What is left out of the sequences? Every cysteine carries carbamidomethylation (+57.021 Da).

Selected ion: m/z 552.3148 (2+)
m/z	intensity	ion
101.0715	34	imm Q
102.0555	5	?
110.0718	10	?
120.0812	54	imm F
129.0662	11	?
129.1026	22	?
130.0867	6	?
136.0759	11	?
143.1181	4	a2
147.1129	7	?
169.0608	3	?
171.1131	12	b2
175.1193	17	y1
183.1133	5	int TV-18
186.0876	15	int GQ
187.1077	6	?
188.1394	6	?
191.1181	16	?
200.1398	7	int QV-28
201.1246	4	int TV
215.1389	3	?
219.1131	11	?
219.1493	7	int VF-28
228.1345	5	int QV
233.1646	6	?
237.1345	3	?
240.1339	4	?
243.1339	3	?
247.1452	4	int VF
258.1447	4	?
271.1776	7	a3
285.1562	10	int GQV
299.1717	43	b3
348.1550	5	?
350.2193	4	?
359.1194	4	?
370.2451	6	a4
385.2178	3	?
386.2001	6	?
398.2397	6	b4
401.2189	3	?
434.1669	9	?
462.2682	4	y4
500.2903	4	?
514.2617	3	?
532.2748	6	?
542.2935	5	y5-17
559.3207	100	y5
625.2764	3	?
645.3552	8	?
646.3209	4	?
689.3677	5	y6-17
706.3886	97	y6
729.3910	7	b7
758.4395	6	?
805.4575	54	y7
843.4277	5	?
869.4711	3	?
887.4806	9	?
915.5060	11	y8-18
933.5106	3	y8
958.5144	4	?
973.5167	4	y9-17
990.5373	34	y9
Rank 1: IGQVFPSTVR
ID confidence: very strong, 99%
Other possibilities: nothing close
PTMs: none
Calculated mass: 1102.6135 Da
Precursor error: +1.4 ppm
Bonds covered: 8 of 9
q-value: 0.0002
Precursor neutral mass: 1102.615 Da
Order not shown by the fragments: T8-V9

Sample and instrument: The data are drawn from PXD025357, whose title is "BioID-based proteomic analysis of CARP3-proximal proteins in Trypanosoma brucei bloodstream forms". Organism(s): Trypanosoma brucei. Experimental condition: material: cells; time: bloodstream form. Digestion protease: trypsin. Instrument | Q Exactive. These are deconvoluted peaks, so an ion of higher charge, the precursor included, can appear at its 1+ m/z.